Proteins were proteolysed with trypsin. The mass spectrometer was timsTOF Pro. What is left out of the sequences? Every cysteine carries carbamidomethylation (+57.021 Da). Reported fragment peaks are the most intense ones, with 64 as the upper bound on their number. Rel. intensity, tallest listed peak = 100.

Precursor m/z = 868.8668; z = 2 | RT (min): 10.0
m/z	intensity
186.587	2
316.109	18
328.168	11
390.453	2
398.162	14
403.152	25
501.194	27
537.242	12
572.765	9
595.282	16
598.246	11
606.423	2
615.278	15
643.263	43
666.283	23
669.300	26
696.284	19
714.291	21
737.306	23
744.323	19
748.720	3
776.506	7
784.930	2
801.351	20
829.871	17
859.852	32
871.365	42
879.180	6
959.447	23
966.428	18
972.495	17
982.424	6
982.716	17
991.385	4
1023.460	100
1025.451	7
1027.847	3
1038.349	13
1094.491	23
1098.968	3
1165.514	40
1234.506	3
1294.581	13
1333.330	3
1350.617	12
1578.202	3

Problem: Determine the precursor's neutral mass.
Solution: 1735.719 Da, where the mass equals 2 times (m/z − 1.00728).

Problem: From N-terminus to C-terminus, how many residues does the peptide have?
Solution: Residues: 18.

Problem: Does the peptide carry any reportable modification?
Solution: Affirmative: oxidation on M16.

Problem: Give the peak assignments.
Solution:
537.242  y(4)+
666.283  y(5)+
966.428  y(8)+
1023.460  y(9)+
1094.491  y(10)+
1165.514  y(11)+
1350.617  y(14)+
316.109  b(3)+
501.194  b(6)+
643.263  b(8)+
959.447  y(9)-CH4SO+
696.284  b(9)-H2O+
982.424  b(12)-H2O+

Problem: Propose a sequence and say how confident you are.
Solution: DEAAGGAAAGTQAESM[Oxidation]QR
Estimated confidence: high
Other possibilities: none close

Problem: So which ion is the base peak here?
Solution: The peak at m/z 1023.460 is y(9)+: the last 9 residues (GTQAESMQR), charge 1+.

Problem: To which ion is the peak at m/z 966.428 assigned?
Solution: The identity of the m/z 966.428 peak is y(8)+: the last 8 residues (TQAESMQR), charge 1+.